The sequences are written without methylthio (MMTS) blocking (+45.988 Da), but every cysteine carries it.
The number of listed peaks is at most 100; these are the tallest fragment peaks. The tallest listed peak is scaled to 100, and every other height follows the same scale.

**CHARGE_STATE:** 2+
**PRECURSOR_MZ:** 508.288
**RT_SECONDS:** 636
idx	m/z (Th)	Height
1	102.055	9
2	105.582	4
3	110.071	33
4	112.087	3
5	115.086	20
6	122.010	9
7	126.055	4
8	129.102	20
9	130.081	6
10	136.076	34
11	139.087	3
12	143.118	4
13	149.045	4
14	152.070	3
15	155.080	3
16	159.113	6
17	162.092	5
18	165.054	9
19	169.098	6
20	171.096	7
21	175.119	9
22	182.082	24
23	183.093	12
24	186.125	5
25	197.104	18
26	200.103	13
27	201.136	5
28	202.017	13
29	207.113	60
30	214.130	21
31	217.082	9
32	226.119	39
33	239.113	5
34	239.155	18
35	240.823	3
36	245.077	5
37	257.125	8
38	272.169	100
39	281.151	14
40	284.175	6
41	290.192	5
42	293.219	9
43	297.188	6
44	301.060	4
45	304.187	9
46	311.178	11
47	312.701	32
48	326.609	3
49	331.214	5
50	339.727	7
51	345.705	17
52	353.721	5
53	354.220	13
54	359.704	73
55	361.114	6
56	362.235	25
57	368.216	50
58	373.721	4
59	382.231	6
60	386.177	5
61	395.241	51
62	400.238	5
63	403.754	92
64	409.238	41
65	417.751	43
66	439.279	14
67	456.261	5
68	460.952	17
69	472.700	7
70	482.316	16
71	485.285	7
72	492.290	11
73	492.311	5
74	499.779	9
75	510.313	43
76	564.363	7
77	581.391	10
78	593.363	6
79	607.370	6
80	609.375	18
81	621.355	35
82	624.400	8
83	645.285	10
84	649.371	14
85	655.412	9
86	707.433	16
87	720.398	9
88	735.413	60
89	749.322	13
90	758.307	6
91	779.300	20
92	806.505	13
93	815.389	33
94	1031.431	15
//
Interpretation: GRPKAPQVY - firm, 99%
Modified residues: none; Elemental formula: C46H74N14O12; Calculated monoisotopic mass: 1014.5611 Da; Explained intensity: 33%; Bonds covered: 7 of 8; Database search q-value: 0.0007; Specificity: one end was not made by the enzyme; Stretches of unproven order: G1-R2
Fragment assignments: {"359.704": "b7-NH3++", "735.413": "b7", "368.216": "b7++", "417.751": "b8++", "510.313": "b5", "409.238": "b8-NH3++", "136.076": "imm(Y)", "182.082": "y1", "214.130": "b2", "197.104": "b2-NH3", "482.316": "a5", "707.433": "a7", "281.151": "y2", "439.279": "b4", "311.178": "b3", "499.779": "prec-NH3++", "304.187": "b6++", "607.370": "b6", "492.311": "b5-H2O", "112.087": "imm(R-NH3)"}

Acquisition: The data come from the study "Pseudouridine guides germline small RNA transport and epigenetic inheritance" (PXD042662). The specimen is from Arabidopsis thaliana. The sample: extract: anti-GFP immunoprecipitation. Digestion enzyme: trypsin. The instrument was Orbitrap Exploris 480.